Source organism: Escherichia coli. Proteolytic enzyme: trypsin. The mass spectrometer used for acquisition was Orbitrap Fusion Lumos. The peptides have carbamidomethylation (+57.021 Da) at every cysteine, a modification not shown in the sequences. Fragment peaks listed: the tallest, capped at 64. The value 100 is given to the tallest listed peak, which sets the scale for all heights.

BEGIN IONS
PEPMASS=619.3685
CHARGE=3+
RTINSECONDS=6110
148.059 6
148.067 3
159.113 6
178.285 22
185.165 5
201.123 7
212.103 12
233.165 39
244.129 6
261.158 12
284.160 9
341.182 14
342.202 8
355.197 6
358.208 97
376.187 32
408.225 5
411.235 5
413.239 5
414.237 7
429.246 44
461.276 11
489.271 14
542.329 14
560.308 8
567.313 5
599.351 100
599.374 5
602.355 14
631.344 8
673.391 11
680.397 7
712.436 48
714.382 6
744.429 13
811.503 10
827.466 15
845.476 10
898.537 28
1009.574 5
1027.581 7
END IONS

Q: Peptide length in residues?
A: It contains 18 residues.

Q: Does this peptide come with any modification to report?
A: No, none.

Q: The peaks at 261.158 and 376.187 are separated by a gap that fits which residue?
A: The separation is 115.029, consistent with aspartate (D) at residue mass 115.027.

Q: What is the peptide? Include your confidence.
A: LFDIIAATISVLGIAPNK
Confidence: very high, 99%
Other candidates: none found

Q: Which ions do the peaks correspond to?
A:
201.123 → internal IS
212.103 → internal PN
233.165 → a2
244.129 → y2-NH3
261.158 → b2
341.182 → y3-NH3
342.202 → internal DII
358.208 → y3
376.187 → b3
411.235 → y4-H2O
413.239 → internal DIIA
429.246 → y4
461.276 → a4
489.271 → b4
542.329 → y5
599.351 → y6
602.355 → b5
673.391 → b6
712.436 → y7
744.429 → b7
811.503 → y8
827.466 → b8-H2O
845.476 → b8
898.537 → y9
1027.581 → b10-H2O